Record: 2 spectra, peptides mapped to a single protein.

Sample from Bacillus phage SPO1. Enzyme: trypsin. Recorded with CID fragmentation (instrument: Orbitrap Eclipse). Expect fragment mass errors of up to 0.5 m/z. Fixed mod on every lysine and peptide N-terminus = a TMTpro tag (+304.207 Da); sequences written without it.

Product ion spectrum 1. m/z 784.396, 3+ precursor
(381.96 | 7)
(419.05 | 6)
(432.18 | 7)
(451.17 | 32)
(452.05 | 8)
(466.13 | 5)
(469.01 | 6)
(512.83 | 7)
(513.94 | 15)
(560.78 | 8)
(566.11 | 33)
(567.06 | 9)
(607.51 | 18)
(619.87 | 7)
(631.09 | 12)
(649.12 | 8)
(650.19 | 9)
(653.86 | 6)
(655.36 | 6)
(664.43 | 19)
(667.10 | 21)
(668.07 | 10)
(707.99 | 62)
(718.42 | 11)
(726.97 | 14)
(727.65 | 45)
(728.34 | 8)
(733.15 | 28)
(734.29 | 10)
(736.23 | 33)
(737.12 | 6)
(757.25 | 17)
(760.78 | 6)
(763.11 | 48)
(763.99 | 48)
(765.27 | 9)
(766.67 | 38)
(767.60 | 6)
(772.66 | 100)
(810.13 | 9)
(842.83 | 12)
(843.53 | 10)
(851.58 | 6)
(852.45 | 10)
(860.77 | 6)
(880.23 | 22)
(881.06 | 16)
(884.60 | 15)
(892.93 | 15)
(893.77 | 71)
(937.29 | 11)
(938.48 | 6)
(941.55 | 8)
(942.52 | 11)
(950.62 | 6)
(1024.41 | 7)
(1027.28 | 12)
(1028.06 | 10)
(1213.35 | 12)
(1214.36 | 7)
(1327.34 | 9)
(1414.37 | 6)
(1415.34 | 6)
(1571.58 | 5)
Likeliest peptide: NSNIFM[+15.9949]GENSGVNTDK, probability 0.99
Peak labels: 451.17 is y1+; 566.11 is y2+; 667.10 is y3+; 937.29 is y6+; 469.01 is y6++; 1024.41 is y7+; 512.83 is y7++; 810.13 is y12++; 419.05 is b1+; 733.15 is b4+; 1027.28 is b6+; 1213.35 is b8+; 607.51 is b8++; 1327.34 is b9+; 664.43 is b9++; 1414.37 is b10+; 707.99 is b10++; 842.83 is b13++; 893.77 is b14++; 950.62 is b15++; 649.12 is y3-H2O+; 650.19 is y3-NH3+; 560.78 is y8-H2O++; 736.23 is b11++ or y11++; 880.23 is b5+ or y5+; 452.05 is y1+ isotope; 567.06 is y2+ isotope; 668.07 is y3+ isotope; 734.29 is b4+ isotope; 938.48 is y6+ isotope; 1214.36 is b8+ isotope; 1415.34 is b10+ isotope

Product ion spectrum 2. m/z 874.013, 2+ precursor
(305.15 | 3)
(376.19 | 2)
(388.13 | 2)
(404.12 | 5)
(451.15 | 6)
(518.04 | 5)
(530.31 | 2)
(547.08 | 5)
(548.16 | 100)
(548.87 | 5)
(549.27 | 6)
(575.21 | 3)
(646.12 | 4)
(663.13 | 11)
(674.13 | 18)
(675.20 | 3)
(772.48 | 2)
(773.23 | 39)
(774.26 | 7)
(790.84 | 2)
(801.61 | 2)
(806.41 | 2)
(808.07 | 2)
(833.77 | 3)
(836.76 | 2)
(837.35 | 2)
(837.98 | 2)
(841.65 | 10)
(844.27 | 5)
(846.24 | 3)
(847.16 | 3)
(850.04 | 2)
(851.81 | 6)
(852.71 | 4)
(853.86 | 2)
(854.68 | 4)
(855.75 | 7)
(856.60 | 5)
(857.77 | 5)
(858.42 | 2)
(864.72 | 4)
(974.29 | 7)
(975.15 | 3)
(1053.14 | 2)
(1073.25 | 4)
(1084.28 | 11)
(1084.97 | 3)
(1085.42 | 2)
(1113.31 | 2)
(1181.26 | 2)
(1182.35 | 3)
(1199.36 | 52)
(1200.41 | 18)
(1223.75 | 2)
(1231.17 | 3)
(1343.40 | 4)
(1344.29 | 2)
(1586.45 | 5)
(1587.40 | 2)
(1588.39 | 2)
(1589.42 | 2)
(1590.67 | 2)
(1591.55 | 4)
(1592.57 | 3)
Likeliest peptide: VNGVVVPDDPK, probability 0.99
Peak labels: 451.15 is y1+; 548.16 is y2+; 663.13 is y3+; 974.29 is y6+; 1073.25 is y7+; 1343.40 is y10+; 404.12 is b1+; 518.04 is b2+; 575.21 is b3+; 674.13 is b4+; 773.23 is b5+; 1084.28 is b8+; 1199.36 is b9+; 1182.35 is b9-NH3+; 376.19 is a1+; 547.08 is a3+; 844.27 is a6+; 675.20 is b4+ isotope; 774.26 is b5+ isotope; 975.15 is y6+ isotope; 1200.41 is b9+ isotope; 1344.29 is y10+ isotope

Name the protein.
Gp2.52 (2.52, B6V2M5).

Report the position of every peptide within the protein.
NSNIFMGENSGVNTDK (85-100), VNGVVVPDDPK (222-232).

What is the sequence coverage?
covered=27; length=481 residues; coverage=6%